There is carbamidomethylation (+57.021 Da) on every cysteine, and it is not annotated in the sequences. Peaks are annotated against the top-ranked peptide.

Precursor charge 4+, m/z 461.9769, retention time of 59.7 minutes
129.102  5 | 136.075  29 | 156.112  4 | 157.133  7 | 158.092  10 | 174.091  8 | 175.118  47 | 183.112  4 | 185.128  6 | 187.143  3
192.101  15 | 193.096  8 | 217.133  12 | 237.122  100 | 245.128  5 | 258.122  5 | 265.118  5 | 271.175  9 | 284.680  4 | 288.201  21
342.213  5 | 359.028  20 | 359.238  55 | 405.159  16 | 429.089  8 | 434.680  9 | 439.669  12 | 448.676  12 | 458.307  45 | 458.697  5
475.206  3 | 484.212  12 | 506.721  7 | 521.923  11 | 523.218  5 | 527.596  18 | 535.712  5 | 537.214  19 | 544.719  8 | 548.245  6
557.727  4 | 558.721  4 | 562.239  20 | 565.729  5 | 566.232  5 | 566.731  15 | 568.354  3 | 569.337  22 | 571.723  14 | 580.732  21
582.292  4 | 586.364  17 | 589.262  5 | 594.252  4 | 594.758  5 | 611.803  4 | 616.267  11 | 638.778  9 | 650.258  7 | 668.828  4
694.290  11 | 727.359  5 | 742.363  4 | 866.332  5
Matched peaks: 175.12 (y_1), 288.20 (y_2), 359.24 (y_3), 458.31 (y_4), 586.36 (y_5), 611.80 (y_11 2+), 668.83 (y_12 2+), 742.36 (y_13 2+), 265.12 (b_2), 158.09 (y_1-NH3), 271.18 (y_2-NH3), 342.21 (y_3-NH3), 569.34 (y_5-NH3), 237.12 (a_2), 157.13 (int AL-CO), 185.13 (int AL), 217.13 (int PF-CO), 245.13 (int PF), 136.08 (Y immonium)
Peptide candidates:
1. TYPFNPSVESVQVALR plus a calcium ion in place of two protons (+37.947 Da), site not determined [probable, 90%]
Protein: Uncharacterized protein (PTTT1_LOCUS37578, A0A8J9SBM9)
Position in protein: 156-171
Organism: Phaeodactylum tricornutum

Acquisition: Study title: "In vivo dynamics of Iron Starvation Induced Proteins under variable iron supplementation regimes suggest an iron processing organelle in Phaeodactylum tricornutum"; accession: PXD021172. The sample was prepared from Phaeodactylum tricornutum. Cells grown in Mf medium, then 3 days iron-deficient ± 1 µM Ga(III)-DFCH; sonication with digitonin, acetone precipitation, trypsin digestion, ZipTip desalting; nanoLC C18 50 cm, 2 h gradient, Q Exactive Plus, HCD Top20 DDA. Digest: trypsin. Data were collected on Q Exactive Plus.